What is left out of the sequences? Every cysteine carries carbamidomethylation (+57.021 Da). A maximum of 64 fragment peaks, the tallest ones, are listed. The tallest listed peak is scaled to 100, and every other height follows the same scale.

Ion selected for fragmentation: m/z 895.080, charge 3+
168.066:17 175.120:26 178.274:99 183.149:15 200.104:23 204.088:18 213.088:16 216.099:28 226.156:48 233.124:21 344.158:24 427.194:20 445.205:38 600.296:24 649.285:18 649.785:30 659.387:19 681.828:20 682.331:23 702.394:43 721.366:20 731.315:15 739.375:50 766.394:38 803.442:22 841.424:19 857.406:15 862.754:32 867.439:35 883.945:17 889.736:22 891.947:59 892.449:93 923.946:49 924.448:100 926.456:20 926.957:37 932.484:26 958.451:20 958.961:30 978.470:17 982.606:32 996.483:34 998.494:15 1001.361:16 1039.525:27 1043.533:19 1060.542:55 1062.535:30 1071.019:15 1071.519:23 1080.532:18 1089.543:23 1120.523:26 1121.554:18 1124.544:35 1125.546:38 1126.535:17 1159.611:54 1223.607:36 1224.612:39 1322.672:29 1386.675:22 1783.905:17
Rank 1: SGAQTPKS(+79.97)PPEHYVQETPLM(+15.99)FSR
Match probability: 0.99
Other possibilities: none close
Matched intensity: 61%
Bond coverage: 11 of 22
Order not fixed by the main ion series: S1-A3, P6-S8, P9-H12, P18-S22
Ion assignments:
* 175.120 = y1
* 216.099 = b3
* 344.158 = b4
* 427.194 = b5-H2O
* 445.205 = b5
* 600.296 = b12-H3PO4++
* 649.285 = b12++
* 681.828 = b13-H3PO4++
* 682.331 = b13-H3PO4++ M+1
* 702.394 = y6-CH4SO
* 739.375 = b8-H3PO4
* 766.394 = y6
* 803.442 = y7-CH4SO
* 867.439 = y7
* 891.947 = y15-CH4SO++
* 892.449 = y15-CH4SO++ M+1
* 923.946 = y15++
* 924.448 = y15++ M+1
* 932.484 = y8-CH4SO
* 958.451 = y16-H3PO4++
* 958.961 = b18-H3PO4++
* 978.470 = y8-H2O
* 996.483 = y8
* 1060.542 = y9-CH4SO
* 1121.554 = y19-H3PO4++
* 1124.544 = y9
* 1125.546 = y9 M+1
* 1126.535 = y9 M+2
* 1159.611 = y10-CH4SO
* 1223.607 = y10
* 1224.612 = y10 M+1
* 1322.672 = y11-CH4SO
* 1386.675 = y11

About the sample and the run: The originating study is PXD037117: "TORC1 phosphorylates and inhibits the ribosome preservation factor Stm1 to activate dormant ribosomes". The study covers Saccharomyces cerevisiae and Homo sapiens. Experimental condition: extract: phosphopeptides (Fe(III)-IMAC enrichment). The mass spectrometer was Orbitrap Fusion Lumos.